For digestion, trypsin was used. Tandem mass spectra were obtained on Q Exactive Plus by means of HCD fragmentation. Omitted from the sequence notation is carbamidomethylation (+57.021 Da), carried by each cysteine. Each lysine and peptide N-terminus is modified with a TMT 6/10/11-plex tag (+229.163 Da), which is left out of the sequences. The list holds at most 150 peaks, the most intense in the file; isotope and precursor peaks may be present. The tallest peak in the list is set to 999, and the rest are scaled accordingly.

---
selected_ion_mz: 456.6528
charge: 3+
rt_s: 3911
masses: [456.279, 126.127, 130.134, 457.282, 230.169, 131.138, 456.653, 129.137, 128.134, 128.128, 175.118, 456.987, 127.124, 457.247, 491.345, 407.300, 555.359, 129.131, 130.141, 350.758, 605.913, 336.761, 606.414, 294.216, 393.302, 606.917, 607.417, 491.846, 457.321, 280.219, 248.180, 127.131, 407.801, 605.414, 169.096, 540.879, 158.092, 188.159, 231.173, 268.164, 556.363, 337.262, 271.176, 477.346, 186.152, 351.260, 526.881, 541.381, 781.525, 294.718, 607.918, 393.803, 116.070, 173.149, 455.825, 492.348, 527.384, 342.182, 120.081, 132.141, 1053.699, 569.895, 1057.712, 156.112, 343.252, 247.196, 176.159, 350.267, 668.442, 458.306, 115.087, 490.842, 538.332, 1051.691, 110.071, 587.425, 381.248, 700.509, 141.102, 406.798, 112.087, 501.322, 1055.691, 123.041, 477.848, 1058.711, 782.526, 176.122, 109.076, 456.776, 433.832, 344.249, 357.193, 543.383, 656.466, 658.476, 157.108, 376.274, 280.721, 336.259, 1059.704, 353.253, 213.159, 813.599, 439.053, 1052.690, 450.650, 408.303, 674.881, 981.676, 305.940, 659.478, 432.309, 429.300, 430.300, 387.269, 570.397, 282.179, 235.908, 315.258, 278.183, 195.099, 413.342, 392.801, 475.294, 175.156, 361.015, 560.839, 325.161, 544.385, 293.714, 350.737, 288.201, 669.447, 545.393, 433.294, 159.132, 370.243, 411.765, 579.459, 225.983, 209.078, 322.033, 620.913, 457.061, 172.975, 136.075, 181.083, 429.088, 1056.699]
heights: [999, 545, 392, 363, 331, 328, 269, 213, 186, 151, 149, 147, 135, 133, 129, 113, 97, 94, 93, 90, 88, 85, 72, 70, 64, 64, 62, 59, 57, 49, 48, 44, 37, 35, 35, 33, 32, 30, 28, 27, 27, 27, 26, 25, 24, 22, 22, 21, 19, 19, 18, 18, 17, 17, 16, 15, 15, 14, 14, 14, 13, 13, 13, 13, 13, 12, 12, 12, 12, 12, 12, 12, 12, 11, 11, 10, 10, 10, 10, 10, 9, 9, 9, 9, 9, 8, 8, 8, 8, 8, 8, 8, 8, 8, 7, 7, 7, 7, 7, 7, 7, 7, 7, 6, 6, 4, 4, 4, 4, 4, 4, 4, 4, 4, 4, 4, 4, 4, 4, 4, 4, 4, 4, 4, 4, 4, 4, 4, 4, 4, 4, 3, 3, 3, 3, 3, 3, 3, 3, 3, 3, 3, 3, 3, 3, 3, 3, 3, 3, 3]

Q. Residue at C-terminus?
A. Arginine [R].

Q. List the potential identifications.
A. {"KLLPAVLR": "99%"}

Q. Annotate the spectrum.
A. 112.09 Imm-R-NH3 | 126.13 reporter ion | 127.12 reporter ion | 127.13 reporter ion | 128.13 reporter ion | 128.13 reporter ion | 129.13 reporter ion | 129.14 reporter ion | 130.13 reporter ion | 130.14 reporter ion | 131.14 reporter ion | 132.14 reporter ion isotope | 157.11 y_1-H2O | 158.09 y_1-NH3 | 175.12 y_1 | 176.12 y_1 isotope | 230.17 tag ion | 231.17 tag ion isotope | 268.16 internal-PAV | 271.18 y_2-NH3 | 278.18 y_5^2+ | 282.18 internal-LPA | 288.20 y_2 | 294.22 b_1^2+ | 294.72 b_1^2+ isotope | 350.76 b_2^2+ | 351.26 b_2^2+ isotope | 370.24 y_3-NH3 | 381.25 internal-LPAV | 387.27 y_3 | 407.30 b_3^2+ | 407.80 b_3^2+ isotope | 408.30 b_3^2+ 2nd isotope | 450.65 prec-H2O^3+ | 456.65 prec^3+ | 456.99 prec^3+ isotope | 458.31 y_4 | 491.35 b_5^2+ | 491.85 b_5^2+ isotope | 492.35 b_5^2+ 2nd isotope | 538.33 y_5-NH3 | 540.88 b_6^2+ | 541.38 b_6^2+ isotope | 555.36 y_5 | 556.36 y_5 isotope | 587.43 b_1 | 668.44 y_6 | 669.45 y_6 isotope | 700.51 b_2 | 781.53 y_7 | 782.53 y_7 isotope | 813.60 b_3 | 981.68 b_5

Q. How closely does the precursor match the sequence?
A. The error is -4.7 ppm relative to the theoretical m/z of 456.6549.